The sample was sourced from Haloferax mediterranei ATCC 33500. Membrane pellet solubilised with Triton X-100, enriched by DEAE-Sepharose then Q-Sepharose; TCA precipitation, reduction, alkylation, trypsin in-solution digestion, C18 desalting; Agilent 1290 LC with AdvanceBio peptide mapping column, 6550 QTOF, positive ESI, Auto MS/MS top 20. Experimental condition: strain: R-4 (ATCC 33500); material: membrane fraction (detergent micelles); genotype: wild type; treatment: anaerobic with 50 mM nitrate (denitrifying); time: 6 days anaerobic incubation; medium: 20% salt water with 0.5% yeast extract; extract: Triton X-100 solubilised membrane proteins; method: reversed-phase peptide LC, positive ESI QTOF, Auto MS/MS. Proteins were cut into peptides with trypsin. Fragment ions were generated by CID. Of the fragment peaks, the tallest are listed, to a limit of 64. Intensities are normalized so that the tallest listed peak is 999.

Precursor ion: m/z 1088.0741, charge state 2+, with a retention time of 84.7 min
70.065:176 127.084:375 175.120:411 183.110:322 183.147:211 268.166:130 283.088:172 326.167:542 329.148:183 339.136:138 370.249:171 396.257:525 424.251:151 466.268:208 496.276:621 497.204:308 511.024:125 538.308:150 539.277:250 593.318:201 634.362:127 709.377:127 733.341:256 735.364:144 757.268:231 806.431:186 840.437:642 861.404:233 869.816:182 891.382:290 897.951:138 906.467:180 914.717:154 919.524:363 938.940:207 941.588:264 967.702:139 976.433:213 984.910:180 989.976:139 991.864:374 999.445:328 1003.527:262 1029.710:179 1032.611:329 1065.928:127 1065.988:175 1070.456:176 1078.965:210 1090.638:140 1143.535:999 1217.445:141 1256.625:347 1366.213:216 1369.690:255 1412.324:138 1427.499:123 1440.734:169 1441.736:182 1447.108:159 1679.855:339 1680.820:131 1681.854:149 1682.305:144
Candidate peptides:
- LGPIDPAAAILGPQGATGAEAER	99%
Modified residues: none
Calculated monoisotopic mass: 2174.1331 Da
Mass error: +0.2 ppm
Explained intensity: 39%
Bond coverage: 11 of 22
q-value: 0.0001
Taxon: Haloferax mediterranei
Measured neutral mass: 2174.134 Da
Annotated peaks: 70.065 immonium P, 175.120 y1, 268.166 b3, 424.251 internal PAAAI, 496.276 b5, 593.318 b6, 733.341 y7, 806.431 b9, 840.437 y18++, 861.404 y9, 897.951 y19++, 919.524 b10, 1032.611 b11, 1143.535 y12, 1256.625 y13, 1369.690 y14, 1440.734 y15, 1441.736 y15 isotope, 1679.855 y18